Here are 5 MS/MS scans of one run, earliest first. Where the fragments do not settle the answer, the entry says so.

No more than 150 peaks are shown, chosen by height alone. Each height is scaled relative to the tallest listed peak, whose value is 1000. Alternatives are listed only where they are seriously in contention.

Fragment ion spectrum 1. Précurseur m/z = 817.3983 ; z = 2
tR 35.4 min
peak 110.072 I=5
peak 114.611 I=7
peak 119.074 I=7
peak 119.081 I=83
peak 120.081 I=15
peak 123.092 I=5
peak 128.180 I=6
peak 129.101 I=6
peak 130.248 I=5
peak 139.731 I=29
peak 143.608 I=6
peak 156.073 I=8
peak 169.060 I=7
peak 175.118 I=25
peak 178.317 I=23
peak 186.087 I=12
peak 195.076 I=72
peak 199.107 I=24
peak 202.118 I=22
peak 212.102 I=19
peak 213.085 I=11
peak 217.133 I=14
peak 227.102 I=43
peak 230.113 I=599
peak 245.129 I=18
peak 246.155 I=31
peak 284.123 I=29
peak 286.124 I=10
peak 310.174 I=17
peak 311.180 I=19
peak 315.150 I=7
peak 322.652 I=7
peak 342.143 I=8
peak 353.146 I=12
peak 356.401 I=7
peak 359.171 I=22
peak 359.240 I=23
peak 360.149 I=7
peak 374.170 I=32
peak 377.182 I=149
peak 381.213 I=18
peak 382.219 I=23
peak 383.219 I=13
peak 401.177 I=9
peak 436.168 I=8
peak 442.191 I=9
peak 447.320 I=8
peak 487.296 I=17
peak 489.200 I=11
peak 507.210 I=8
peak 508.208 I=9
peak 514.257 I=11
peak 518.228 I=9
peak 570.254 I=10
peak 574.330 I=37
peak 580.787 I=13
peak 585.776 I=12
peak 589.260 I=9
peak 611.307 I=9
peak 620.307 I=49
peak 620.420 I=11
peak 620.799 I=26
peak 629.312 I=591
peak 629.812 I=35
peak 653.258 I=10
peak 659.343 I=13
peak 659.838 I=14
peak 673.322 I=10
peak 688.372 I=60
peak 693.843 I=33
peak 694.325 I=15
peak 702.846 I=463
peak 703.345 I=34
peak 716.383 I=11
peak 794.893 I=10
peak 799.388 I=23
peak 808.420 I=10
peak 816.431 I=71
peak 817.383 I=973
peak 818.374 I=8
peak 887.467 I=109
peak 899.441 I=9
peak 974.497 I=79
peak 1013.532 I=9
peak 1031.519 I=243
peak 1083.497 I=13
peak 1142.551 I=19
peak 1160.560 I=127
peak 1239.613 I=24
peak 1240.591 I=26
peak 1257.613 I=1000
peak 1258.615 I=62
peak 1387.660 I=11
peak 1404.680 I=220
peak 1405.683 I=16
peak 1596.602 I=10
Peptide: TQFPEGSAQNSQLAR 0.99
Precursor error: -2.2 ppm; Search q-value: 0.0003; Order not fixed by the main ion series: T1-Q2, A8-Q9
Assigned peaks:
  120.081 F immonium
  175.118 y1
  199.107 int PE-CO
  202.118 a2
  212.102 b2-H2O
  213.085 b2-NH3
  217.133 int FP-CO
  227.102 int PE
  230.113 b2
  245.129 int FP
  246.155 y2
  284.123 int PEG
  359.171 b3-H2O
  359.240 y3
  374.170 int FPE
  377.182 b3
  401.177 int SAQN
  442.191 int PEGSA
  487.296 y4
  570.254 int PEGSAQ
  574.330 y5
  580.787 y11++
  620.307 y12-H2O++
  620.799 y12-NH3++
  629.312 y12++
  629.812 y12++ isotope
  688.372 y6
  693.843 y13-H2O++
  694.325 y13-NH3++
  702.846 y13++
  703.345 y13++ isotope
  887.467 y8
  974.497 y9
  1031.519 y10
  1142.551 y11-H2O
  1160.560 y11
  1239.613 y12-H2O
  1240.591 y12-NH3
  1257.613 y12
  1258.615 y12 isotope
  1387.660 y13-NH3
  1404.680 y13
  1405.683 y13 isotope

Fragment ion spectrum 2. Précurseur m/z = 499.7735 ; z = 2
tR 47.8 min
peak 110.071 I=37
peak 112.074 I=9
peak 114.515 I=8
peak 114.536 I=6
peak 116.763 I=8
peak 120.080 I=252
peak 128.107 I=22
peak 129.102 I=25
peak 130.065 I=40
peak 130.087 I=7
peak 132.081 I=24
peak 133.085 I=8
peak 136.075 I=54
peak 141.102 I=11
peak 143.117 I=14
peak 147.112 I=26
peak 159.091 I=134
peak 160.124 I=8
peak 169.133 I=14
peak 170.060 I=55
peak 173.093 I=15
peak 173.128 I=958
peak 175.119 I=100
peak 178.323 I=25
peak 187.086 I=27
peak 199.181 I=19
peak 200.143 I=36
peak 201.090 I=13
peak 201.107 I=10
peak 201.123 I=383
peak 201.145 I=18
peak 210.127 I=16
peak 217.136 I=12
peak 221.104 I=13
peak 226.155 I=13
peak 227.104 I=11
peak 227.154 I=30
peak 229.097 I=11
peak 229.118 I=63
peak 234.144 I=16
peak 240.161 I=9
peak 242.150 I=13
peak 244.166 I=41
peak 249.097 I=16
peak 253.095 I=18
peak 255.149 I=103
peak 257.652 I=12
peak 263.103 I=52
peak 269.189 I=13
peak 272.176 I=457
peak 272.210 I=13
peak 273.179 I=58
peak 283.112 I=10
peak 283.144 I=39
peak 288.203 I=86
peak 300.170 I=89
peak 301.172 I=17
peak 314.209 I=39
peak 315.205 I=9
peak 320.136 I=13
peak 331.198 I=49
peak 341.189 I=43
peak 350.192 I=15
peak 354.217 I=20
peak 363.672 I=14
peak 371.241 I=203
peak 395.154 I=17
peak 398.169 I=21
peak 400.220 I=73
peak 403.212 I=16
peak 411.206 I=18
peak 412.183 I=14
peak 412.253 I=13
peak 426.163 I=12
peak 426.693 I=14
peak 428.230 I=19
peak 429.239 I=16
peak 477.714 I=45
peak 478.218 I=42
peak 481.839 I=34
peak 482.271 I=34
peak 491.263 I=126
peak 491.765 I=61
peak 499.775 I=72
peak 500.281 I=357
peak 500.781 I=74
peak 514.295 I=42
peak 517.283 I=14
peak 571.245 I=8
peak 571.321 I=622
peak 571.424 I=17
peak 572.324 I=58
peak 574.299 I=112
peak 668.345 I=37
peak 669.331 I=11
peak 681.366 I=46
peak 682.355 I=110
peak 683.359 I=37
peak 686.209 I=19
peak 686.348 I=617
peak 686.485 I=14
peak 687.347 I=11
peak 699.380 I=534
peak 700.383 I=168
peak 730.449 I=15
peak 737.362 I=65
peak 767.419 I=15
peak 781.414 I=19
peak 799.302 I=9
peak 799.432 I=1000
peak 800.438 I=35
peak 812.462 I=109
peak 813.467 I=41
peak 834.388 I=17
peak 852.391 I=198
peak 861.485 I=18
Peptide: WIQGPEIR 0.98
Precursor error: -2.1 ppm; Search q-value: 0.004; Order not fixed by the main ion series: P5-E6
Assigned peaks:
  159.091 W immonium
  175.119 y1
  257.652 y4++
  272.176 a2
  273.179 a2 isotope
  288.203 y2
  300.170 b2
  301.172 b2 isotope
  341.189 y6-H2O++
  350.192 y6++
  400.220 y3-NH3
  411.206 b3-NH3
  412.183 int QGPE
  428.230 b3
  491.263 prec-NH3++
  491.765 prec-NH3++ isotope
  499.775 prec++
  514.295 y4
  571.321 y5
  572.324 y5 isotope
  681.366 y6-H2O
  682.355 y6-NH3
  683.359 y6-NH3 isotope
  699.380 y6
  700.383 y6 isotope
  812.462 y7
  813.467 y7 isotope

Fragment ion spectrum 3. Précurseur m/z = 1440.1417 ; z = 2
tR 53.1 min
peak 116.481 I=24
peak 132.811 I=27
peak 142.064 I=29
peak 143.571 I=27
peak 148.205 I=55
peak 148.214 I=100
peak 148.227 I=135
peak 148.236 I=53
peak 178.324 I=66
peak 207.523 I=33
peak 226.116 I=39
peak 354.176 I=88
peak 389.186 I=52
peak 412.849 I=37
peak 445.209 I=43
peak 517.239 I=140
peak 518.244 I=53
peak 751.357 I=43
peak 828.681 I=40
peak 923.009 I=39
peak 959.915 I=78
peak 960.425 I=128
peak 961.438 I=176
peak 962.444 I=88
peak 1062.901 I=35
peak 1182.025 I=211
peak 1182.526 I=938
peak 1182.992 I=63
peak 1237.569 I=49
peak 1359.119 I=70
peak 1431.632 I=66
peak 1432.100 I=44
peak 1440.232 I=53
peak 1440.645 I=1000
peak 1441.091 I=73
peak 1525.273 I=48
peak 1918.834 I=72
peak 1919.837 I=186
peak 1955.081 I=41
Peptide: YPQQPPSYPPYGQYGGAGGYGGYGGQGR 0.60; or anything else 0.40
Assigned peaks:
  354.176 int PQQ
  389.186 b3
  445.209 int PPSY
  517.239 b4
  518.244 b4 isotope
  751.357 y8
  959.915 y20++
  960.425 y20++ isotope
  961.438 b8
  962.444 b8 isotope
  1182.025 y24++
  1431.632 prec-NH3++
  1918.834 y20

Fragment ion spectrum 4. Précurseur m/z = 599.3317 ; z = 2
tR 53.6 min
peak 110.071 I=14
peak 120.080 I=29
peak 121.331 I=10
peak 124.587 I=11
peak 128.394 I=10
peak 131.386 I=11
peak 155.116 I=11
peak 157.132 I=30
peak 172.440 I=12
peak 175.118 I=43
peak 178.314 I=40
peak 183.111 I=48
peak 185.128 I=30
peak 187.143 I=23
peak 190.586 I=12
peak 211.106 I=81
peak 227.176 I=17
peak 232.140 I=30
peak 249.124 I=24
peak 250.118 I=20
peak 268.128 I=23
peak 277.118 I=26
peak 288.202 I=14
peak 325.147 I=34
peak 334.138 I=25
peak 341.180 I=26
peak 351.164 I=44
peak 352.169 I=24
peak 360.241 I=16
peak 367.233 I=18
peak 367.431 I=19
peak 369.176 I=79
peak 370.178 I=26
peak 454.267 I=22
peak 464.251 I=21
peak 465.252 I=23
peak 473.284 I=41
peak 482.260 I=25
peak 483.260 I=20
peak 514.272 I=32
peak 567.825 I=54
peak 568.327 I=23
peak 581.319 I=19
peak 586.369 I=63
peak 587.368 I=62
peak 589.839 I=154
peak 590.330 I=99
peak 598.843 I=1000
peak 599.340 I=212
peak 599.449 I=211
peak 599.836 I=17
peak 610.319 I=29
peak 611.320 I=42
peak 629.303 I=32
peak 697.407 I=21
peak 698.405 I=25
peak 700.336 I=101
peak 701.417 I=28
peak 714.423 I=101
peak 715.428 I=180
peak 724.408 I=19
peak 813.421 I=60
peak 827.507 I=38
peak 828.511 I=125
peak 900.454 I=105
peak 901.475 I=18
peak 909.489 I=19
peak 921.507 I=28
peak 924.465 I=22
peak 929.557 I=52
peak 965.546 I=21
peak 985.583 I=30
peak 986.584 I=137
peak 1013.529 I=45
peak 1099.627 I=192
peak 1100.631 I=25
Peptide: LALSLADNAGPR 0.99
Precursor error: -2.1 ppm; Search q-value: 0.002; Order not fixed by the main ion series: L1-A2, N8-P11
Assigned peaks:
  157.132 a2
  175.118 y1
  185.128 b2
  367.233 b4-H2O
  514.272 y5
  590.330 prec-H2O++
  629.303 y6
  700.336 y7
  813.421 y8
  900.454 y9
  1013.529 y10

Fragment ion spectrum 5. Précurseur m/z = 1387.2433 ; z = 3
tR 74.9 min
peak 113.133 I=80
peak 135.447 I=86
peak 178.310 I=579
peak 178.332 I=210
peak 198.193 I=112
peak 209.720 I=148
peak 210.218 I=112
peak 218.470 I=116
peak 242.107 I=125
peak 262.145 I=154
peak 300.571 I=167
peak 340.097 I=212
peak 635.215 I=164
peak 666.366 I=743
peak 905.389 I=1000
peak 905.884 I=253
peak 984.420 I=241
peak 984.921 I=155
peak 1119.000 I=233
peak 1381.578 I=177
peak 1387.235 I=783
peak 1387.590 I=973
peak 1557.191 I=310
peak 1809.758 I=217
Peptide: [Acetyl]-SC[Nethylmaleimide]YNC[Nethylmaleimide]GQPGHIATAC[Nethylmaleimide]PTAGTPQC[Nethylmaleimide]YNC[Nethylmaleimide]GQPGHISR 0.60; or anything else 0.40
Assigned peaks:
  262.145 y2
  340.097 b2-H2O
  635.215 b4
  666.366 y6
  905.389 y14++
  905.884 y14++ isotope
  984.420 y16++
  984.921 y16++ isotope
  1119.000 y19++
  1381.578 prec-NH3+++
  1387.235 prec+++
  1809.758 y14

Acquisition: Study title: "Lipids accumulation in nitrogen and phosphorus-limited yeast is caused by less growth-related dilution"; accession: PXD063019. Organisms in this study: Yarrowia lipolytica and Rhodotorula toruloides. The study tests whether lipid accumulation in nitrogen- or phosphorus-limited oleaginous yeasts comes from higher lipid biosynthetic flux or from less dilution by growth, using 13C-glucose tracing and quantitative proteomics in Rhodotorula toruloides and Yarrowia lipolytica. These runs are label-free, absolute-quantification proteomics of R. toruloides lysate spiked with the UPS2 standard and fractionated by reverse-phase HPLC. Experimental condition: strain: IFO0880; material: cells; method: label-free data-dependent acquisition, Orbitrap Fusion Lumos. Digested with trypsin. Fragmented using HCD.